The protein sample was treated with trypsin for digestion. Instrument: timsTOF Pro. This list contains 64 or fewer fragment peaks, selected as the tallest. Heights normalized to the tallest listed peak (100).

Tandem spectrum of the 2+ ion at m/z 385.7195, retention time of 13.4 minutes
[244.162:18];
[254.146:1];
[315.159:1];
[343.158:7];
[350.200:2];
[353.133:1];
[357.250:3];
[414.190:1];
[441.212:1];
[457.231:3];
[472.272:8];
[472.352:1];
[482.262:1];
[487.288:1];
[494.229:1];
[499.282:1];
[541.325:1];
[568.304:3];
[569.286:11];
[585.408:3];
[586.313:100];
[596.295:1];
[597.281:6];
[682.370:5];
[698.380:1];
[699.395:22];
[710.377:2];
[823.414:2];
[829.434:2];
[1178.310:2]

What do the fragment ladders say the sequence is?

Given a precursor m/z of 385.7195 and a charge of 2+, the neutral mass equals 769.424 Da.

Starting from water plus a proton (19.018), the y series reads from the C-terminus:
y2 244.162: +225.144 = perhaps K + P (order unknown)
y3 357.250: +113.088 = L/I
y4 472.272: +115.022 = D
y5 586.313: +114.041 = N
y6 699.395: +113.082 = L/I
Between the last y ion and the whole peptide (MH+): 71.04 = A

Combined: ALNDL<225.144>. These steps give only the mass of each gap. Leu and Ile weigh the same, so both are written L.

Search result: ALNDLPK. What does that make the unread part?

225.144: PK, 225.148 by calculation
Calculated mass 769.433 Da; observed 769.424 Da.

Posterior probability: 99%
Assigned peaks: 244.16 = y(2) | 343.16 = LND internal | 350.20 = y(6)++ | 357.25 = y(3) | 414.19 = b(4) | 472.27 = y(4) | 568.30 = y(5)-H2O | 569.29 = y(5)-NH3 | 586.31 = y(5) | 682.37 = y(6)-NH3 | 699.40 = y(6)